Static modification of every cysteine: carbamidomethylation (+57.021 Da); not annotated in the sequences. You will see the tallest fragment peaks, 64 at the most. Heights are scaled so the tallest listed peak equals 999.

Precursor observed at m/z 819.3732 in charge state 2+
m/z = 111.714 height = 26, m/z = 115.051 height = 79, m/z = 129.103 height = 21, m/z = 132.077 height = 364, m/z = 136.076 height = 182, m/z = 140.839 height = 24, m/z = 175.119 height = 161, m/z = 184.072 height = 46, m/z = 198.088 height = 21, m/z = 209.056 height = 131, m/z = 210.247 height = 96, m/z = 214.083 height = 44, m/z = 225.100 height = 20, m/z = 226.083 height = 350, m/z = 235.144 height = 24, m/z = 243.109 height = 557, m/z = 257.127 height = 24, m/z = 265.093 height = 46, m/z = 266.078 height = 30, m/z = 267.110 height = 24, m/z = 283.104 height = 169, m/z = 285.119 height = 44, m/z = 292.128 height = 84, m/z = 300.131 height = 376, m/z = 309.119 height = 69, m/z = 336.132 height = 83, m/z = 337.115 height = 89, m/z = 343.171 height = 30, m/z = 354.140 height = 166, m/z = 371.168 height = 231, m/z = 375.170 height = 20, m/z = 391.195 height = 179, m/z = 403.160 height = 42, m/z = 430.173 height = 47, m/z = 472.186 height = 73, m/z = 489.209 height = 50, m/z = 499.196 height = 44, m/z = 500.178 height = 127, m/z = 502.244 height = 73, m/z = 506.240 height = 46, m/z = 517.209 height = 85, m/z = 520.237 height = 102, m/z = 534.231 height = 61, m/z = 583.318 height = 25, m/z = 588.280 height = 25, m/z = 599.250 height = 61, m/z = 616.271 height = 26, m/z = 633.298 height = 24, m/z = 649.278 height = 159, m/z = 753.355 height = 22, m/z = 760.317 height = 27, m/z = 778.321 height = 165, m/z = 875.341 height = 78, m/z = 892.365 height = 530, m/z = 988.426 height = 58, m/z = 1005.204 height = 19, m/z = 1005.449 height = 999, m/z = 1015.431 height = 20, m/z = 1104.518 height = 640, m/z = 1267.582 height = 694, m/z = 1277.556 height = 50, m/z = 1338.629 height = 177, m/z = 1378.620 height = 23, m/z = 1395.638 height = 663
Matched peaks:
175.119  y1
391.195  y3
520.237  y4
649.278  y5
778.321  y6
892.365  y7
1005.449  y8
1104.518  y9
1267.582  y10
1338.629  y11
1395.638  y12
243.109  b2
300.131  b3
371.168  b4
534.231  b5
633.298  b6
760.317  y6-H2O
875.341  y7-NH3
988.426  y8-NH3
1378.620  y12-NH3
753.355  y13-H2O^2
225.100  b2-H2O
226.083  b2-NH3
283.104  b3-NH3
354.140  b4-NH3
517.209  b5-NH3
616.271  b6-NH3
343.171  a4
506.240  a5
257.127  internal-QGA
292.128  internal-GAY
136.076  imm Y
Peptide call: NQGAYVLNEEESER
Estimated probability: 99%
PTMs: none
Molecular formula: C67H104N20O28
Calculated mass: 1636.7329 Da
Error: -0.6 ppm
Intensity explained: 79%
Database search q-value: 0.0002
Neutral mass: 1636.732 Da

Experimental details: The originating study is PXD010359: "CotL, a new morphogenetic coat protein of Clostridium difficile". Biological source: Clostridioides difficile 630. Sample conditions: strain: 630; material: spores; extract: total spore proteins, urea 8 M. Proteins were subjected to digestion with trypsin. The fragmentation method was HCD, and the measurements were made on Q Exactive HF.